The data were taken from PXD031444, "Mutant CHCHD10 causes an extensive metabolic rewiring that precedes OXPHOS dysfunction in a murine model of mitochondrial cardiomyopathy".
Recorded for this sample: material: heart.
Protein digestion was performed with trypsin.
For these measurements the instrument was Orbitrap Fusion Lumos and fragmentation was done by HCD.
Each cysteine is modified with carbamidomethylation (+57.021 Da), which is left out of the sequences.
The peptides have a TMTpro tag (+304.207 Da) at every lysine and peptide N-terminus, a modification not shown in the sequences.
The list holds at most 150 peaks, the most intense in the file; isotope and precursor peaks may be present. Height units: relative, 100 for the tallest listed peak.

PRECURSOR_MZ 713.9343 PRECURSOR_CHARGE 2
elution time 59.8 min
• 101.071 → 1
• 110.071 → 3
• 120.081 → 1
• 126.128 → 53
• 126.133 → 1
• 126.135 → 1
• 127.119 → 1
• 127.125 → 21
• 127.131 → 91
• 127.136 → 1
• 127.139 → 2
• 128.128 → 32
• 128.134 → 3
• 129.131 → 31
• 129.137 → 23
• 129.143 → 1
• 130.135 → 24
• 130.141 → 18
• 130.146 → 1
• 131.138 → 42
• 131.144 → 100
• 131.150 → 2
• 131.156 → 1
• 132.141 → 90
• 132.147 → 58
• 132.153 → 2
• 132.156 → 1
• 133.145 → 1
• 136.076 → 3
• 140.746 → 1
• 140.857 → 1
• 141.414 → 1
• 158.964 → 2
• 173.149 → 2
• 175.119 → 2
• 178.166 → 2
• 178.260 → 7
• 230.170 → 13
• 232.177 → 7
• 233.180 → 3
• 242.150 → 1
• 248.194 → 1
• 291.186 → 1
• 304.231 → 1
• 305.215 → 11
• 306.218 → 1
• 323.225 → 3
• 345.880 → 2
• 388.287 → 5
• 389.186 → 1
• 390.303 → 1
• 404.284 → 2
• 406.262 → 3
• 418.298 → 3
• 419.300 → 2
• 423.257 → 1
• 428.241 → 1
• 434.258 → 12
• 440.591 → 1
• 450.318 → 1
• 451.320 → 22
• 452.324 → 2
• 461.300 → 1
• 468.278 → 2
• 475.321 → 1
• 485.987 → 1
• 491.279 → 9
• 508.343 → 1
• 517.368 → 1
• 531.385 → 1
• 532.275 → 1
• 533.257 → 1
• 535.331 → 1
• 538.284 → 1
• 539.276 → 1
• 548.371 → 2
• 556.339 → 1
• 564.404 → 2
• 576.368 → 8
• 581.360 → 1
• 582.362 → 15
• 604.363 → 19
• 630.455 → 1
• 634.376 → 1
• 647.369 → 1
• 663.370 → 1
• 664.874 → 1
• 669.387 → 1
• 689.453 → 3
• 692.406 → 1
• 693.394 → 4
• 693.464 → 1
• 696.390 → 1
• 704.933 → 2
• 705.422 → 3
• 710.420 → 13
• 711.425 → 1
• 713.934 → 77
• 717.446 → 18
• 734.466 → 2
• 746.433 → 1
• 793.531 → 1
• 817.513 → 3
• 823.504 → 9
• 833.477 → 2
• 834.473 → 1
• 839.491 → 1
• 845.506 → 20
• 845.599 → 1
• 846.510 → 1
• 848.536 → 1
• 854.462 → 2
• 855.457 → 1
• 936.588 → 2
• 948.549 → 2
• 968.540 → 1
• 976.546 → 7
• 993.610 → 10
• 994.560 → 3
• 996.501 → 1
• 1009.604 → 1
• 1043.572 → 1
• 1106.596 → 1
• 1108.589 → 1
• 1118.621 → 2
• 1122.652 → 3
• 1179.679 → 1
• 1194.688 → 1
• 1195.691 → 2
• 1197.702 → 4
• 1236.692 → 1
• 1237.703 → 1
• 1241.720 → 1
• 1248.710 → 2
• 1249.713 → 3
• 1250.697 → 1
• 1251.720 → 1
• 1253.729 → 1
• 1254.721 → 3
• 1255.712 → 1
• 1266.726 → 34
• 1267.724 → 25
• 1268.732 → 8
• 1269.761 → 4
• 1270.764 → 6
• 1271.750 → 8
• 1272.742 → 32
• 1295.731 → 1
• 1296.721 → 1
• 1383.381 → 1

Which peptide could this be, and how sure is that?
EGLLQMK - secure

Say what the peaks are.
Imm-Q (101.071), tag reporter (126.128), tag reporter (126.133), tag reporter (126.135), tag reporter (127.119), tag reporter (127.125), tag reporter (127.131), tag reporter (127.136), tag reporter (127.139), tag reporter (128.128), tag reporter (128.134), tag reporter (129.131), tag reporter (129.137), tag reporter (129.143), tag reporter (130.135), tag reporter (130.141), tag reporter (130.146), tag reporter (131.138), tag reporter (131.144), tag reporter (131.150), tag reporter (132.141), tag reporter (132.147), tag reporter (132.153), tag reporter (133.145), internal LQ (242.150), cleaved tag (305.215), cleaved tag 13C (306.218), a(1)+ (406.262), b(1)+ (434.258), y(1)+ (451.320), y(1)+ 13C (452.324), b(2)+ (491.279), a(3)+ (576.368), y(2)+ (582.362), b(3)+ (604.363), a(4)+ (689.453), y(3)-H2O+ (692.406), y(3)-NH3+ (693.394), p-H2O++ (704.933), p-NH3++ (705.422), y(3)+ (710.420), y(3)+ 13C (711.425), p++ (713.934), b(4)+ (717.446), a(5)+ (817.513), y(4)+ (823.504), b(5)+ (845.506), b(5)+ 13C (846.510), y(5)+ (936.588), a(6)+ (948.549), b(6)+ (976.546), y(6)+ (993.610)

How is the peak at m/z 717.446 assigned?
mz=717.446; ion=b(4)+; description=the first 4 residues (EGLL), charge 1+

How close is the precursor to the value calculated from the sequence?
theoretical_mz=713.9328; error=+2.1 ppm.